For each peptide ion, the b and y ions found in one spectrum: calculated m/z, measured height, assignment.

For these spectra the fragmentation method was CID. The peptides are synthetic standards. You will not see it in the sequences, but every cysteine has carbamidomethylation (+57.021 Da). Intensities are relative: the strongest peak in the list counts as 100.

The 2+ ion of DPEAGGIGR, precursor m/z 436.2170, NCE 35
(175.119) 2 y1+
(213.087) 22 b2+
(230.137) 2 y5++
(232.140) 21 y2+
(330.177) 3 y7++
(342.130) 41 b3+
(345.224) 6 y3+
(378.704) 27 y8++
(402.246) 19 y4+
(413.167) 55 b4+
(459.267) 100 y5+
(470.188) 13 b5+
(527.210) 3 b6+
(530.305) 53 y6+
(640.294) 7 b7+
(659.347) 18 y7+
(697.315) 2 b8+

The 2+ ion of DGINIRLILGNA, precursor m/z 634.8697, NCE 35
(204.098) 4 y2+
(261.119) 22 y3+
(286.140) 5 b3+
(374.203) 34 y4+
(378.740) 1 y7++
(400.183) 3 b4+
(448.272) 2 b8++
(487.287) 7 y5+
(492.303) 3 y9++
(504.814) 13 b9++
(513.267) 9 b5+
(533.324) 11 b10++
(548.846) 7 y10++
(577.356) 25 y11++
(590.346) 65 b11++
(600.372) 10 y6+
(669.368) 8 b6+
(756.473) 17 y7+
(782.452) 9 b7+
(869.557) 6 y8+
(895.536) 78 b8+
(983.600) 11 y9+
(1008.620) 100 b9+
(1065.641) 11 b10+

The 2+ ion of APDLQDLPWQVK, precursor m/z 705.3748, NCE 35
(246.181) 4 y2+
(284.124) 11 b3+
(374.240) 3 y3+
(397.208) 8 b4+
(507.274) 2 y8++
(525.267) 13 b5+
(560.319) 6 y4+
(640.294) 25 b6+
(657.372) 100 y5+
(669.856) 36 y11++
(753.378) 29 b7+
(770.456) 38 y6+
(850.430) 2 b8+
(885.483) 49 y7+
(1013.541) 33 y8+
(1036.510) 4 b9+
(1126.625) 11 y9+
(1164.568) 8 b10+
(1241.652) 12 y10+
(1263.637) 8 b11+

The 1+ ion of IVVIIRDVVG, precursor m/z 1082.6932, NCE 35
(312.228) 4 b3+
(425.312) 17 b4+
(538.396) 10 b5+
(545.304) 7 y5+
(658.388) 7 y6+
(694.497) 33 b6+
(771.472) 8 y7+
(809.524) 100 b7+
(870.541) 7 y8+
(908.593) 31 b8+
(969.609) 8 y9+
(1007.661) 85 b9+

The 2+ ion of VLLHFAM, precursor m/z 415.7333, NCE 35
(150.058) 24 y1+
(213.160) 31 b2+
(221.095) 2 y2+
(326.244) 1 b3+
(341.208) 11 b6++
(366.199) 2 y6++
(368.164) 4 y3+
(463.303) 5 b4+
(505.223) 5 y4+
(610.371) 4 b5+
(618.307) 100 y5+
(681.408) 68 b6+
(731.391) 10 y6+

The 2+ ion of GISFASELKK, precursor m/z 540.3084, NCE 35
(171.113) 5 b2+
(258.145) 6 b3+
(275.208) 3 y2+
(388.292) 7 y3+
(411.740) 7 y7++
(455.256) 100 y8++
(476.250) 3 b5+
(511.798) 2 y9++
(517.334) 5 y4+
(604.366) 22 y5+
(675.404) 40 y6+
(692.325) 3 b7+
(805.409) 6 b8+
(822.472) 22 y7+
(909.504) 54 y8+
(933.504) 2 b9+

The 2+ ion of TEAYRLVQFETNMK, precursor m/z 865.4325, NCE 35
(278.153) 4 y2+
(392.196) 7 y3+
(417.229) 1 b7++
(481.259) 7 b8++
(493.244) 23 y4+
(498.745) 9 y8++
(554.793) 3 b9++
(555.287) 3 y9++
(619.314) 7 b10++
(621.299) 13 b5+
(622.286) 14 y5+
(633.337) 6 y10++
(669.838) 9 b11++
(714.869) 6 y11++
(726.859) 6 b12++
(734.383) 25 b6+
(750.387) 58 y12++
(769.355) 42 y6+
(792.380) 29 b13++
(833.452) 100 b7+
(897.413) 10 y7+
(961.510) 39 b8+
(996.482) 7 y8+
(1108.579) 28 b9+
(1109.566) 16 y9+
(1237.621) 48 b10+
(1265.667) 3 y10+
(1338.669) 12 b11+
(1428.730) 1 y11+
(1452.712) 22 b12+
(1583.752) 16 b13+

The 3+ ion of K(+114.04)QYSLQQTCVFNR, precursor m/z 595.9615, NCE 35
(175.119) 4 y1+
(186.106) 1 b2++
(289.162) 20 y2+
(348.168) 11 y5++
(367.695) 10 b5++
(371.204) 30 b2+
(398.692) 35 y6++
(431.725) 42 b6++
(436.230) 100 y3+
(462.721) 23 y7++
(495.754) 49 b7++
(526.751) 31 y8++
(534.267) 18 b3+
(535.299) 74 y4+
(546.278) 84 b8++
(583.293) 8 y9++
(621.299) 27 b4+
(626.293) 26 b9++
(626.809) 36 y10++
(675.827) 42 b10++
(695.329) 96 y5+
(708.340) 41 y11++
(734.383) 52 b5+
(749.361) 33 b11++
(772.370) 2 y12++
(796.377) 64 y6+
(806.383) 27 b12++
(862.442) 43 b6+
(924.436) 37 y7+
(990.500) 14 b7+
(1091.548) 4 b8+

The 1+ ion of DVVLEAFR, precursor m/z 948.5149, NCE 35
(314.171) 4 b3+
(393.224) 12 y3+
(427.255) 3 b4+
(522.267) 3 y4+
(556.298) 4 b5+
(627.335) 6 b6+
(635.351) 3 y5+
(734.420) 5 y6+
(774.403) 3 b7+
(833.488) 100 y7+